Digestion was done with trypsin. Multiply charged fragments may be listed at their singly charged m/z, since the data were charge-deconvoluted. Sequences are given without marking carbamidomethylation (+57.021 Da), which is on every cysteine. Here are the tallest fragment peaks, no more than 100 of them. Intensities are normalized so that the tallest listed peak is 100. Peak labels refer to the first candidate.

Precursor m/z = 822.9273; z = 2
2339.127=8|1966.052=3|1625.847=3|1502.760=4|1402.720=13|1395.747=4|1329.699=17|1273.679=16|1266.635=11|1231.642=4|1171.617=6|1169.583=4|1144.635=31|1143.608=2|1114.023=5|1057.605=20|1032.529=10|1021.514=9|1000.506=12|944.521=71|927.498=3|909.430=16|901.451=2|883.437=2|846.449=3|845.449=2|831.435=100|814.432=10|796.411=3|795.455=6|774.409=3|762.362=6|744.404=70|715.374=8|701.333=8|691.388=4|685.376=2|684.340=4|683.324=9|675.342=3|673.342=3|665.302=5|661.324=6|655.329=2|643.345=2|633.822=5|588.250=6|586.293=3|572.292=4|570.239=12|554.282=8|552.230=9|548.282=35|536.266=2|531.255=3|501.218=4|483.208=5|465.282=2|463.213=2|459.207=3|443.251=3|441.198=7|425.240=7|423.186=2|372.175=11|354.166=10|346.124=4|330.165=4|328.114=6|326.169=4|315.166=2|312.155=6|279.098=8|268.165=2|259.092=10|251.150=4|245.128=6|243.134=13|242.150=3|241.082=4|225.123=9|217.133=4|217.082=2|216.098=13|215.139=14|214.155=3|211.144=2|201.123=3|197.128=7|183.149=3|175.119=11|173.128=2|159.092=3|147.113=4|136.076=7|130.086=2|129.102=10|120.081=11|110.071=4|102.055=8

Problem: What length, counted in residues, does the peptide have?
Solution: Residues: 14.

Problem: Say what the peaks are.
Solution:
102.055: a1
120.081: immonium F
173.128: internal SL-CO
175.119: y1
197.128: internal PV
201.123: internal SL
215.139: a2
217.082: internal ES
217.133: internal PF-CO
225.123: b2-H2O
241.082: internal EE-H2O
243.134: b2
245.128: internal PF
259.092: internal EE
312.155: internal ESL-H2O
328.114: internal EES-H2O
330.165: internal ESL
346.124: internal EES
354.166: b3-H2O
372.175: b3
443.251: internal ESLL
459.207: internal LEES
483.208: b4-H2O
501.218: b4
531.255: y4-NH3
548.282: y4
570.239: b5-H2O
588.250: b5
673.342: a6
683.324: b6-H2O
701.333: b6
744.404: y6
796.411: b7-H2O
831.435: y7
883.437: b8-H2O
901.451: b8
927.498: y8-NH3
944.521: y8
1057.605: y9
1144.635: y10
1273.679: y11
1402.720: y12

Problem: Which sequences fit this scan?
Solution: ELEESLLSPVPFER, 0.99

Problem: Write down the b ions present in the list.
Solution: b2, b3, b4, b5, b6 and b8.

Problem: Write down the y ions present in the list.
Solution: y1, y4, y6, y7, y8, y9, y10, y11 and y12.

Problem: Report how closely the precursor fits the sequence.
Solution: Calculation gives m/z 822.9276, hence an error of -0.4 ppm.